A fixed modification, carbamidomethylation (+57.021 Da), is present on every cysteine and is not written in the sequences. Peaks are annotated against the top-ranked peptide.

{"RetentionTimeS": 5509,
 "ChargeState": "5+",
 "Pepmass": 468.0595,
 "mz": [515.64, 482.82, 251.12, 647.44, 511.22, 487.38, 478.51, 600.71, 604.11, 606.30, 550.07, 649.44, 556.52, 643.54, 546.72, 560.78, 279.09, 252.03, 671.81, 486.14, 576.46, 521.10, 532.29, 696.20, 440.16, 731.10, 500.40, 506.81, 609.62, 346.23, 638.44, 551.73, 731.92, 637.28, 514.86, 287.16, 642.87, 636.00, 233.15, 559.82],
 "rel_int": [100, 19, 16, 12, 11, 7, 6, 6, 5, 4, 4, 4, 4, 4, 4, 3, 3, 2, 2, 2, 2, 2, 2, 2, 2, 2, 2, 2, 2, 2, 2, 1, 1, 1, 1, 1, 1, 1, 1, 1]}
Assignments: [(279.09, "b2 +DY"), (521.10, "b4 +LE"), (647.44, "b11 2+"), (251.12, "a2")]
Candidates:
#1 DYLEQKVAAFKIPKKFYFT 90%
Mods: none | Calculated mass: 2335.2616 Da | Precursor mass error: -0.2 ppm | Explained intensity: 13% | Bonds covered: 3 of 18 | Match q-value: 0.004 | Protein match: Oxalate--CoA ligase (pcs60, O74976) | Location: 466-484 | Organism: Schizosaccharomyces pombe

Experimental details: The material is from Schizosaccharomyces pombe OY26. Digestion protease: Asp-N. Instrument = LTQ Orbitrap Elite; fragmentation = CID. Low-resolution MS/MS; allow 0.5 m/z on fragment masses.